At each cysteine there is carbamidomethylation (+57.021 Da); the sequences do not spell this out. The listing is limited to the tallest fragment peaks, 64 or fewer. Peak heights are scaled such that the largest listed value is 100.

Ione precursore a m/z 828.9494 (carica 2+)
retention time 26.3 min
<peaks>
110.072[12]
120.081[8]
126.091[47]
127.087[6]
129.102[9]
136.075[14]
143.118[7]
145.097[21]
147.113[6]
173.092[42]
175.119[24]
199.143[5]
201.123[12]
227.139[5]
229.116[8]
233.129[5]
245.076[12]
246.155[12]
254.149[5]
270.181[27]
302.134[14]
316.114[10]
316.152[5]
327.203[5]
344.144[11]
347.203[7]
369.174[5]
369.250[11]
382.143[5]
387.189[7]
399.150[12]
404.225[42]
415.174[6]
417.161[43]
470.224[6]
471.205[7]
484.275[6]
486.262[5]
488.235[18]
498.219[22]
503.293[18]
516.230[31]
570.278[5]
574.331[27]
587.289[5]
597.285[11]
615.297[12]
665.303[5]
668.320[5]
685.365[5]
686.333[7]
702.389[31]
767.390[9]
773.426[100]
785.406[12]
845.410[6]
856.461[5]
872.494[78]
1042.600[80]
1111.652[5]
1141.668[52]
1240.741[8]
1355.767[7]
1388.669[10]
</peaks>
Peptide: TAEDVVK[Acetyl]VAQAVGTAR, probability 99%
Calculated monoisotopic mass: 1655.8842 Da; Precursor mass error: -0.0 ppm; Matched intensity: 82%; Cleavages seen: 14 of 15; Source protein: Secreted protein (SCO3286, Q9X878); Taxon: Streptomyces coelicolor; Measured neutral mass: 1655.884 Da; Order taken from the database: T1-A2
Interpreted peaks: 773.426 (y8) | 1042.600 (y10) | 872.494 (y9) | 1141.668 (y11) | 126.091 (imm(K(ac)-NH3)) | 417.161 (b4) | 404.225 (y4) | 173.092 (b2) | 516.230 (b5) | 702.389 (y7) | 574.331 (y6) | 270.181 (internal VK[Acetyl]) | 175.119 (y1) | 498.219 (b5-H2O) | 145.097 (a2) | 503.293 (y5) | 488.235 (a5) | 302.134 (b3) | 615.297 (b6) | 245.076 (internal ED) | 399.150 (b4-H2O) | 785.406 (b7) | 246.155 (y2) | 369.250 (internal VVK[Acetyl]) | 344.144 (internal EDV) | 597.285 (b6-H2O) | 316.114 (internal AED) | 767.390 (b7-H2O) | 1240.741 (y12) | 1355.767 (y13) | 347.203 (y3) | 143.118 (imm(K(ac))) | 484.275 (internal DVVK[Acetyl]) | 685.365 (y7-NH3) | 199.143 (internal VV) | 486.262 (y5-NH3)

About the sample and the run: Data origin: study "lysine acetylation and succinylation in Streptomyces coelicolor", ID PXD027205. This one is from Streptomyces coelicolor. Proteins were subjected to digestion with trypsin. The mass spectrometer used was Q Exactive HF-X, with HCD as the fragmentation method.